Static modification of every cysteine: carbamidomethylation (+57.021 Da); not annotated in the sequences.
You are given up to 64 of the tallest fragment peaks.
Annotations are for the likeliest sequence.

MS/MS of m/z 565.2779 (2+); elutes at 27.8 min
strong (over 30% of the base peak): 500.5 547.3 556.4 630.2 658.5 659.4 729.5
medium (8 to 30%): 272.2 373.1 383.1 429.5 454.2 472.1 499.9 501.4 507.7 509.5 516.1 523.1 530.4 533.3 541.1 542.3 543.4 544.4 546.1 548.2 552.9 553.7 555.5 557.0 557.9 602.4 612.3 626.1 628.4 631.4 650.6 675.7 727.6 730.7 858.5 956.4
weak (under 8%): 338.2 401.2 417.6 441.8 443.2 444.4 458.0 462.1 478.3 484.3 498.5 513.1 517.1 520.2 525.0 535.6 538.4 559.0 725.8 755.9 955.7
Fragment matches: [(272.2, "b3"), (401.2, "b4"), (472.1, "b5"), (500.5, "y4"), (501.4, "y4 isotope"), (516.1, "y10 2+"), (556.4, "parent-H2O 2+"), (612.3, "b7-H2O"), (630.2, "b7"), (631.4, "b7 isotope"), (658.5, "y6"), (659.4, "y6 isotope"), (727.6, "b8"), (729.5, "y7"), (730.7, "y7 isotope"), (858.5, "y8")]
Peptide: VGDEASAPVER
Confidence in the match: almost certain
Runners-up: n/a
PTMs: none; Calculated monoisotopic mass: 1128.5411 Da; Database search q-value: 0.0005; From protein: Flagellar attachment zone protein 1 conserved domain-containing protein (Tb03.27F10.360, Q57WY4); Species: Trypanosoma brucei; Precursor neutral mass: 1128.541 Da; Residues the ladder does not order: G2-D3, S6-A7, V9-R11

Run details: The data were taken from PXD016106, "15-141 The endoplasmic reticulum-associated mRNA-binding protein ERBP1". The sample derives from Trypanosoma brucei. The study characterises the Trypanosoma brucei ER-associated mRNA-binding protein ERBP1. Proteins co-purifying with TAP-tagged ERBP1 from bloodstream-form cells were identified by LC-MS in three independent experiments, with TAP-GFP cell lines as control. Sample details: material: bloodstream-form cells, affinity-purified protein complexes; extract: tandem affinity purification eluate. Proteolysis was carried out with trypsin. Instrument: LTQ Orbitrap (fragmentation by CID). Fragment tolerance: 0.5 m/z.